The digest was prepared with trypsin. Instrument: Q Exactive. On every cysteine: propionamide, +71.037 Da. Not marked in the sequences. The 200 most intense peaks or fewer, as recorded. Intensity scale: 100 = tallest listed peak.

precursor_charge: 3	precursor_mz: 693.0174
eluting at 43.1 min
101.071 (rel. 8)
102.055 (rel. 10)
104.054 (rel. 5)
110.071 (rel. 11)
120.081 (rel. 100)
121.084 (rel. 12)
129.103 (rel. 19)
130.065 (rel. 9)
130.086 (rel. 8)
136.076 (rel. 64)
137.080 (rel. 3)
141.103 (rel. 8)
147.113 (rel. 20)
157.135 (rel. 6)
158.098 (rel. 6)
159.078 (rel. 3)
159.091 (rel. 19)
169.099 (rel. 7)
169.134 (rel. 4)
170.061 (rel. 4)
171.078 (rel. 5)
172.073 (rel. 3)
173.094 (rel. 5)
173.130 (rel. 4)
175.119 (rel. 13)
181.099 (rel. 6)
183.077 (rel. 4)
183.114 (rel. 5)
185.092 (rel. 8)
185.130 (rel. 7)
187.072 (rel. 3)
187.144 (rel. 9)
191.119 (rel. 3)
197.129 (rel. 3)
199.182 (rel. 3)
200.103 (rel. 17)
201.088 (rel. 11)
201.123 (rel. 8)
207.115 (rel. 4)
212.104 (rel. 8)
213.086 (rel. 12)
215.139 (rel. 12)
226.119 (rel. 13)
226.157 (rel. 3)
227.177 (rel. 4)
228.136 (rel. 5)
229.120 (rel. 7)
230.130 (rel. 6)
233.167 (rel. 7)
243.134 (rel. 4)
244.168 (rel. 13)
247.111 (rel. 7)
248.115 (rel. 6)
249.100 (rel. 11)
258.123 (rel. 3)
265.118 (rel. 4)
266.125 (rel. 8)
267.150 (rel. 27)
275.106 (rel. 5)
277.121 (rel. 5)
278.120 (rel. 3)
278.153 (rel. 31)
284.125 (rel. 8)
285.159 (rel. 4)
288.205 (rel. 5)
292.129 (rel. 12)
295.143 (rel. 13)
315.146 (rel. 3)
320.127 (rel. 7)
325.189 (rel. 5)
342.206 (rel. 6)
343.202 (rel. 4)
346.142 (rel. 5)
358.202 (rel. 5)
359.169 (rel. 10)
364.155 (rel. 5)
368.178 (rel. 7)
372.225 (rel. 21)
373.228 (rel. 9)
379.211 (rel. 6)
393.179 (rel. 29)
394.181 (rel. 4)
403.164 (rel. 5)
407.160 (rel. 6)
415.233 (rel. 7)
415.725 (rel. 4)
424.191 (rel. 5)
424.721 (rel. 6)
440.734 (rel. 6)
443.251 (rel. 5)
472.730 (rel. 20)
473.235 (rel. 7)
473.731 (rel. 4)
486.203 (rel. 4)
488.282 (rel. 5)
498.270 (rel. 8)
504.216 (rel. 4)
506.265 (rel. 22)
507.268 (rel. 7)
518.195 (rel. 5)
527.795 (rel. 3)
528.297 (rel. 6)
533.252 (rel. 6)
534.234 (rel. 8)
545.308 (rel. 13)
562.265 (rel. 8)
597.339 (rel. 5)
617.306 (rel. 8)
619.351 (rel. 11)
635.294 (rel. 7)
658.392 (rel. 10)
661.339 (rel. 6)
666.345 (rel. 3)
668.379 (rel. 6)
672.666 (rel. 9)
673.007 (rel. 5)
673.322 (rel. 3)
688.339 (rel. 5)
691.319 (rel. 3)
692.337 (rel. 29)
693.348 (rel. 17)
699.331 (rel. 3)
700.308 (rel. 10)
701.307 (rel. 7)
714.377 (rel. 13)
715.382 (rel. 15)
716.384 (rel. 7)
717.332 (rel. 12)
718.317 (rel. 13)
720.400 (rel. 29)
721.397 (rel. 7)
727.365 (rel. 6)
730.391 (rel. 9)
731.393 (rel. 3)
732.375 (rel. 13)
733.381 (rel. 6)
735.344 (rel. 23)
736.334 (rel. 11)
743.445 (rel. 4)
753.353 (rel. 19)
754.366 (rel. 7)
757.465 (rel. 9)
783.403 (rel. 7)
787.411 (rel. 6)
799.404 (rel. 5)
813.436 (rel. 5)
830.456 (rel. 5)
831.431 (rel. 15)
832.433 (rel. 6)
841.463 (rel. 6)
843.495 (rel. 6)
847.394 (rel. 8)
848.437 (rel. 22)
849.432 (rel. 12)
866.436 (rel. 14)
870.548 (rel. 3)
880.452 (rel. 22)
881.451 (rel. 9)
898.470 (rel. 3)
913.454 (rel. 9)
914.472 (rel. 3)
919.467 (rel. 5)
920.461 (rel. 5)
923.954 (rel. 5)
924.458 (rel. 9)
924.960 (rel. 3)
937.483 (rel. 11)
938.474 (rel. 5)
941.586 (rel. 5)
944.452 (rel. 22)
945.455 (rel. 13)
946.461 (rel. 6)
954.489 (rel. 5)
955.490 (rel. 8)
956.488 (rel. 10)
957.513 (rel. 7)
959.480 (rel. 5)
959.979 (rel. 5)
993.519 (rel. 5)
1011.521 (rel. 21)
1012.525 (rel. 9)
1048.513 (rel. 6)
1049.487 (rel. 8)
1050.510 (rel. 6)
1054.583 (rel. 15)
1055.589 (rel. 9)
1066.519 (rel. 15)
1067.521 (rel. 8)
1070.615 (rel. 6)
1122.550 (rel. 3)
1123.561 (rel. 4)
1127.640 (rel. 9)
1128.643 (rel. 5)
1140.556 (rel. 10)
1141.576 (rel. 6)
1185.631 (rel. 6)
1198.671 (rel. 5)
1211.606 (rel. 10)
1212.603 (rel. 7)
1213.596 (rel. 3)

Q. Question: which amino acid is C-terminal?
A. The residue is lysine (K).

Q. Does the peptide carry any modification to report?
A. No, none.

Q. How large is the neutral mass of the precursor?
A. 2076.030 Da [(m/z − 1.00728) × 3].

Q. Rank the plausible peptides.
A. QHIGDTTLAEYQTIIDMK
Estimated confidence: 99%

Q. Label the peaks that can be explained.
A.
136.076 → imm. Y
278.153 → y2
720.400 → y6
393.179 → y3
735.344 → b7-H2O
506.265 → y4
848.437 → b8-H2O
1011.521 → y8
147.113 → y1
129.103 → y1-H2O
753.353 → b7
1066.519 → b10
831.431 → y7-NH3
866.436 → b8
736.334 → b7-NH3
619.351 → y5
937.483 → b9
110.071 → imm. H
249.100 → b2-NH3
102.055 → imm. E
1140.556 → y9
1211.606 → y10
1012.525 → y8 M+1
534.234 → b5-NH3
130.086 → y1-NH3
1049.487 → b10-NH3
562.265 → y9-NH3 2+
266.125 → b2
101.071 → a1
1067.521 → b10 M+1
721.397 → y6 M+1
1212.603 → y10 M+1
368.178 → b7-H2O 2+
507.268 → y4 M+1
424.721 → b8-H2O 2+
342.206 → internal-IID
379.211 → b3
1048.513 → b10-H2O
832.433 → y7-NH3 M+1
533.252 → b5-H2O
443.251 → internal-TIID
920.461 → b9-NH3
104.054 → imm. M
919.467 → b9-H2O
993.519 → y8-H2O
830.456 → y7-H2O
415.725 → y7-H2O 2+
394.181 → y3 M+1
137.080 → imm. Y M+1
1122.550 → y9-H2O

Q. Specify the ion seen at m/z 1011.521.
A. That peak, m/z 1011.521, is y8: the last 8 residues (YQTIIDMK), charge 1+.